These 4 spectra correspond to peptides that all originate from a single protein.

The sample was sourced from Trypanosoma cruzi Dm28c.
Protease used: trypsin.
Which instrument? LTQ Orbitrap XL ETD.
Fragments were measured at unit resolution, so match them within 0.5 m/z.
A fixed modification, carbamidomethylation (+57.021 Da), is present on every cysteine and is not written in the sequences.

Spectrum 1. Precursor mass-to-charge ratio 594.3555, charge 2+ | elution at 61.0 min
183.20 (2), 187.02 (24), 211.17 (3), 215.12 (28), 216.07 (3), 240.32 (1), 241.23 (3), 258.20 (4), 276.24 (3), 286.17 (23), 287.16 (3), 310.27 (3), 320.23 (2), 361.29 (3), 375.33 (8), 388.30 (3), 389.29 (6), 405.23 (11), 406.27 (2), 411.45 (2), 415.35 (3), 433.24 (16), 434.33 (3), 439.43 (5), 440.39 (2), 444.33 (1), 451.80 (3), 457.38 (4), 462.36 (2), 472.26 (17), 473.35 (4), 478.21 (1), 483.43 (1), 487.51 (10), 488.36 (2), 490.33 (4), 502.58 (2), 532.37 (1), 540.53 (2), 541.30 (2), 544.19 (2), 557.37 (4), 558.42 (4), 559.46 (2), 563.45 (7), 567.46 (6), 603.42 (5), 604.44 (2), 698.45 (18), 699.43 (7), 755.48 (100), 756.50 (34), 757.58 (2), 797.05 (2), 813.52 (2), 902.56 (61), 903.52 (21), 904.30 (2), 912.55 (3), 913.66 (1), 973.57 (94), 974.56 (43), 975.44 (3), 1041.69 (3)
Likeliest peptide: TLAFGIPIVEK
Probability correct: 99%
Assignments: y2 +EK = 276.24, y3 +V = 375.33, y6 +IPI = 698.45, y7 +G = 755.48, y8 +F = 902.56, y8++ = 451.80, y9 +A = 973.57, y9++ = 487.51, b2 +TL = 215.12, b3 +A = 286.17, b4 +F = 433.24, b5 +G = 490.33, b6 +I = 603.42, b8 +PI = 813.52, b9 +V = 912.55, b10 +E = 1041.69, y5-H2O = 567.46, b4-H2O = 415.35, b5-H2O = 472.26, a2 = 187.02, a4 = 405.23, a5 = 462.36, b4 13C = 434.33, b5-H2O 13C = 473.35, b6 13C = 604.44, y6 13C = 699.43, y7 13C = 756.50, y8 13C = 903.52, b9 13C = 913.66, y9 13C = 974.56

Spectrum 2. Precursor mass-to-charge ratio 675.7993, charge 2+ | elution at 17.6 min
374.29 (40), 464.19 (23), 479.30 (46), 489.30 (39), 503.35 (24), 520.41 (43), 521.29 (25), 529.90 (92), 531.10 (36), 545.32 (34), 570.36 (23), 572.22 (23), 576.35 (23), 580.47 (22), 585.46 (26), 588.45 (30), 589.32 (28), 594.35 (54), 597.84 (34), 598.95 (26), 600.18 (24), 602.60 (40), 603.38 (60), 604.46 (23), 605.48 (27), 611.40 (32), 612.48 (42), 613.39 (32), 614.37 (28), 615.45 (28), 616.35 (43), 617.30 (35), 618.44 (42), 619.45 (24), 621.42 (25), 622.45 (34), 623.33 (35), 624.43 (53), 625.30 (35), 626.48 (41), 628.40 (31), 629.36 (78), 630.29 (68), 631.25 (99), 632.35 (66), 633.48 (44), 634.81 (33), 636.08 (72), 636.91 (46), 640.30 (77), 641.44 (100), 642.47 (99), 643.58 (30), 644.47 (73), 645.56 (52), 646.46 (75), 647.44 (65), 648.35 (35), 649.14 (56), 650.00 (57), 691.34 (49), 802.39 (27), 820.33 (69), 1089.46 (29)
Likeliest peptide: ARYETHESDDK
Probability correct: 95%
Assignments: y4 = 464.19, y10++ = 640.30, b4 = 520.41, b5 +T = 621.42, b9 = 1089.46, b4-NH3 = 503.35

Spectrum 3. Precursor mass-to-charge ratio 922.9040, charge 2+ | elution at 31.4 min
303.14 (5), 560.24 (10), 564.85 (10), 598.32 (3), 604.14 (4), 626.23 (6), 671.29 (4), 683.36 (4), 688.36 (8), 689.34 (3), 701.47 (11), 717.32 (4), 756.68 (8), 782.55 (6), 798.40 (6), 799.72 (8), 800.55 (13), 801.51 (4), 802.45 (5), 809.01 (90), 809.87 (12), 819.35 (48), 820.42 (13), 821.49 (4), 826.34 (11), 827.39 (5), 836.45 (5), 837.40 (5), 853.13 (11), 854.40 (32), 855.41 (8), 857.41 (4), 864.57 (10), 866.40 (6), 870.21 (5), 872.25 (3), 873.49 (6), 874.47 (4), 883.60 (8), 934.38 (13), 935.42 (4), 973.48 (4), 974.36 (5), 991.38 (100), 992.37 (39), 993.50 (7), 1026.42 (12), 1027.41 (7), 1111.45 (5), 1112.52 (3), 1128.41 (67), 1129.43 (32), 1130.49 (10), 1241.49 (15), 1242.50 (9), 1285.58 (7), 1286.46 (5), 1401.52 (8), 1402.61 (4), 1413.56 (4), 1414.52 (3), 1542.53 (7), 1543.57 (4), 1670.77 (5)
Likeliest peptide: LDSQCLHGDMQQEQR
Probability correct: 99%
Assignments: y2 +QR = 303.14, y4 +QE = 560.24, y5 +Q = 688.36, y6 +M = 819.35, y7 +D = 934.38, y8 +G = 991.38, y9 +H = 1128.41, y9++ = 564.85, y10 +L = 1241.49, y11 +C = 1401.52, y11++ = 701.47, y13++ +SQ = 809.01, y14++ +D = 866.40, b5 = 604.14, b6 +L = 717.32, b7 +H = 854.40, b9 +GD = 1026.42, b11 +MQ = 1285.58, b12 +Q = 1413.56, b13 +E = 1542.53, b14 +Q = 1670.77, y5-NH3 = 671.29, y6-NH3 = 802.45, y8-H2O = 973.48, y8-NH3 = 974.36, y9-NH3 = 1111.45, y13-H2O++ = 799.72, y14-H2O++ = 857.41, a7 = 826.34, y6 13C = 820.42, b7 13C = 855.41, y7 13C = 935.42, y8 13C = 992.37, b9 13C = 1027.41, y9-NH3 13C = 1112.52, y9 13C = 1129.43, y10 13C = 1242.50, b11 13C = 1286.46, y11 13C = 1402.61, b12 13C = 1414.52, b13 13C = 1543.57

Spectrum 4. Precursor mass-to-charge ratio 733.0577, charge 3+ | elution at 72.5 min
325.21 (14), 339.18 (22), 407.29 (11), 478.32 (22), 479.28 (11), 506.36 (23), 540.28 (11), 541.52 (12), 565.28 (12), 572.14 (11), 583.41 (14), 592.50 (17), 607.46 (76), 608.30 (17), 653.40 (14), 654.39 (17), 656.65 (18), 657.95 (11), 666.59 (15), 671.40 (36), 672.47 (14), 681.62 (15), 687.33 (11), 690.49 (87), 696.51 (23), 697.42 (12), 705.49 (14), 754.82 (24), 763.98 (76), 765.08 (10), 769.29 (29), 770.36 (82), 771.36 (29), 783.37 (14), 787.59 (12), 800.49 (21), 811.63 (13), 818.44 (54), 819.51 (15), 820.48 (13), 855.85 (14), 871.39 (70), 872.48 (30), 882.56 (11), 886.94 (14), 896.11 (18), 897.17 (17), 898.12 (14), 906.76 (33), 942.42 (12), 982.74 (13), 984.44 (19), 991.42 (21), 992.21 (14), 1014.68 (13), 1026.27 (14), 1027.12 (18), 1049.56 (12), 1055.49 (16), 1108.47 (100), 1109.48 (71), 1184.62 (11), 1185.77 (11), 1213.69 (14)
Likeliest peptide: SQGITALFPVQALTYEAIM[Oxidation]K
Probability correct: 99%
Assignments: y3 +IM[Oxidation]K = 407.29, y4 +A = 478.32, y6 +YE = 770.36, y7 +T = 871.39, y8 +L = 984.44, y9 +A = 1055.49, y10++ +Q = 592.50, y12++ +PV = 690.49, y13++ +F = 763.98, y16++ +TAL = 906.76, b7 = 671.40, b8 +F = 818.44, b10 +PV = 1014.68, b12 +QA = 1213.69, b17++ = 896.11, b19++ +IM[Oxidation] = 1026.27, b6-H2O = 540.28, b7-H2O = 653.40, b7-NH3 = 654.39, b14-H2O++ = 705.49, b17-H2O++ = 886.94, b12++ or y5 = 607.46, b7 13C = 672.47, y6 13C = 771.36, b8 13C = 819.51, y7 13C = 872.48

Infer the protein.
RNA helicase (TCDM_07268, V5BEY7).

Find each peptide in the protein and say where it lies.
ARYETHESDDK (24-34), SQGITALFPVQALTYEAIMK (67-86), TLAFGIPIVEK (101-111), LDSQCLHGDMQQEQR (330-344).

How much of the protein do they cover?
In residues: 57 of 616, or 9%.